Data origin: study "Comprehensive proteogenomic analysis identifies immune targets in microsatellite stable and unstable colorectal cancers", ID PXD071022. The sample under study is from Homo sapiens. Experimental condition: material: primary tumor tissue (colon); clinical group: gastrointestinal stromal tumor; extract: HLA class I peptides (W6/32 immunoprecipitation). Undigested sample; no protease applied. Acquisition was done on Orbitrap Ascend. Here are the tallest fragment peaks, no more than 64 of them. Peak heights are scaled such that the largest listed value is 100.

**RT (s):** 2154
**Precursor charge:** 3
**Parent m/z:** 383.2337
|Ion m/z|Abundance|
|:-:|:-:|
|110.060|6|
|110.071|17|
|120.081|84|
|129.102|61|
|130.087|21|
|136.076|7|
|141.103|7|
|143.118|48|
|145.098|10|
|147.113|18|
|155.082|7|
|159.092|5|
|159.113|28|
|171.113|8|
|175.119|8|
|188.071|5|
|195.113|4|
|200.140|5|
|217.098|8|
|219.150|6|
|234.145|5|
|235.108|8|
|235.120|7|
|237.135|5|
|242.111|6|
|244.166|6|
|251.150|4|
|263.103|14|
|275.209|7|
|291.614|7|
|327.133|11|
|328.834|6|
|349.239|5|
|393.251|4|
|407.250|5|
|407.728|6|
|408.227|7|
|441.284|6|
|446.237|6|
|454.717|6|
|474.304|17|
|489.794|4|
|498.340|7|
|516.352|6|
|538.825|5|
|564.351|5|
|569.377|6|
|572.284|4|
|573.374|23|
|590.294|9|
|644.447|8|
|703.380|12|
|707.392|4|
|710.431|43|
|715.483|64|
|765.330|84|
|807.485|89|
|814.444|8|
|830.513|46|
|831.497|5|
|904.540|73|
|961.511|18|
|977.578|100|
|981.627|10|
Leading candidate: AVFDAKQLKK
ID confidence: very strong, 99%
Monoisotopic mass: 1146.6761 Da; Precursor error: +2.8 ppm; Intensity explained: 43%; Cleavages seen: 8 of 9; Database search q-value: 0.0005; Protein match: Annexin A3 (ANXA3, P12429); Residues: 92-101; Species: Homo sapiens; Residues the ladder does not order: Q7-L8
Peak annotations: {"imm. F": 120.081, "y1-H2O": 129.102, "y1-NH3": 130.087, "a2": 143.118, "y1": 147.113, "b2": 171.113, "y2": 275.209, "y7-NH3++": 407.250, "internal AKQL": 441.284, "y4-H2O": 498.340, "y4": 516.352, "y9++": 538.825, "y5": 644.447, "y6": 715.483, "y7": 830.513, "y8": 977.578}